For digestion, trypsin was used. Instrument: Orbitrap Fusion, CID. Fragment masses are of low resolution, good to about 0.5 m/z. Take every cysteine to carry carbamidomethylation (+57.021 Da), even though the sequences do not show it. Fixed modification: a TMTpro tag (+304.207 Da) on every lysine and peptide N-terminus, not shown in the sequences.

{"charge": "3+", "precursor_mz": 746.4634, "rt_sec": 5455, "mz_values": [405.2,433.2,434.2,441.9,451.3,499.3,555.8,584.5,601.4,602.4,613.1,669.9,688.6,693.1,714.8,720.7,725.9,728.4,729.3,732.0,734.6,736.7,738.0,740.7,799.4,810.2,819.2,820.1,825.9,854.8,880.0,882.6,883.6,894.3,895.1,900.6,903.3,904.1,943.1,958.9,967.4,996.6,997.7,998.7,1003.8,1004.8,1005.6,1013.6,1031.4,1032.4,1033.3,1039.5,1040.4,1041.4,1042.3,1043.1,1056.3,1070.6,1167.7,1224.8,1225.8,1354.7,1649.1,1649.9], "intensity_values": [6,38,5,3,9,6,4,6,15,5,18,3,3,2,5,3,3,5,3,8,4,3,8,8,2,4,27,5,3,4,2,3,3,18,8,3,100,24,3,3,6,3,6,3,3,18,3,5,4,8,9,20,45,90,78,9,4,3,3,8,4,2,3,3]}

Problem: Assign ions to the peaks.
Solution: 451.3 = y1 +K | 997.7 = y3 +NK | 1167.7 = y5 +GL | 1224.8 = y6 +G | 613.1 = y6^2 | 819.2 = y10^2 | 854.8 = y11^2 +A | 903.3 = y12^2 +P | 433.2 = b1 +Q | 601.4 = b3 +PA | 799.4 = b5 +PT | 900.6 = b6 +T | 1013.6 = b7 +I | 1070.6 = b8 +G | 1354.7 = b11 +GLN | 882.6 = b6-H2O | 996.6 = b7-NH3 | 405.2 = a1 | 894.3 = b12^2 or y12-H2O^2 | 434.2 = b1 iso1 | 602.4 = b3 iso1 | 998.7 = y3 iso1 | 1225.8 = y6 iso1

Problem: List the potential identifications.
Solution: QPAPTTIGGLNKK
Chance of being right: 0.99

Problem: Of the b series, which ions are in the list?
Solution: b1, b3, b5, b6, b7, b8 and b11.